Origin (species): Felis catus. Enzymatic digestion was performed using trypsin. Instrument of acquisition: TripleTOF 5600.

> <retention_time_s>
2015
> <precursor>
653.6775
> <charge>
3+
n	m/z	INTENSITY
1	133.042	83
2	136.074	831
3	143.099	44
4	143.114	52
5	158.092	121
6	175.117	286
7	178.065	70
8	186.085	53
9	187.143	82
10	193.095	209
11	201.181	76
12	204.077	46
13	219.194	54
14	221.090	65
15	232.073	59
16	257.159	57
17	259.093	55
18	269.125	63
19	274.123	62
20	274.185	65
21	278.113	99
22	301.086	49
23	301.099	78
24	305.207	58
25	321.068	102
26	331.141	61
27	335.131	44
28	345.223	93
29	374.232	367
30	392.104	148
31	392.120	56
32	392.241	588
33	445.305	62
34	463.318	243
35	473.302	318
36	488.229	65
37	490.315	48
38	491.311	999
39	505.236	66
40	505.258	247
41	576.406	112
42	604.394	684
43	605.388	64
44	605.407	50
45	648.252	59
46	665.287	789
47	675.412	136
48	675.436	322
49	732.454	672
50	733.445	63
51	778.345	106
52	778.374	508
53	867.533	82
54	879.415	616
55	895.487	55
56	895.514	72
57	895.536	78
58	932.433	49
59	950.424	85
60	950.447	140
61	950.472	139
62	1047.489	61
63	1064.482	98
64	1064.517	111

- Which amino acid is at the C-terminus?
  R, that is, arginine.

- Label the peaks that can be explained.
  y1 +R 175.117, y2 +V 274.185, y3 +A 345.223, y4 +C[Carbamidomethyl] 505.258, y5 +C[Carbamidomethyl] 665.287, y6 +L 778.374, y7 +T 879.415, y8 +A 950.447, y9 +N 1064.482, b1 +[iTRAQ8plex]-S 392.241, b2 +V 491.311, b3 +I 604.394, b4 +A 675.436, b5 +G 732.454, b6 +Y 895.514, y1-NH3 158.092, y2-NH3 257.159, y4-NH3 488.229, y5-NH3 648.252, y8-H2O 932.433, y9-NH3 1047.489, b2-H2O 473.302, a2 463.318, a3 576.406, internal NA 186.085, internal GY-CO 193.095, internal C[Carbamidomethyl]A-CO 204.077, internal GY 221.090, internal C[Carbamidomethyl]A 232.073, internal LC[Carbamidomethyl] 274.123, internal YN 278.113, internal C[Carbamidomethyl]C[Carbamidomethyl] 321.068, internal C[Carbamidomethyl]AV 331.141, internal GYN 335.131, internal C[Carbamidomethyl]C[Carbamidomethyl]A 392.104, immonium C(cam) 133.042, immonium Y 136.074

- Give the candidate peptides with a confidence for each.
  [iTRAQ8plex]-SVIAGYNATLC[Carbamidomethyl]C[Carbamidomethyl]AVR - confident

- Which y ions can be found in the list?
  y1, y2, y3, y4, y5, y6, y7, y8 and y9.

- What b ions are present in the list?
  b1, b2, b3, b4, b5 and b6.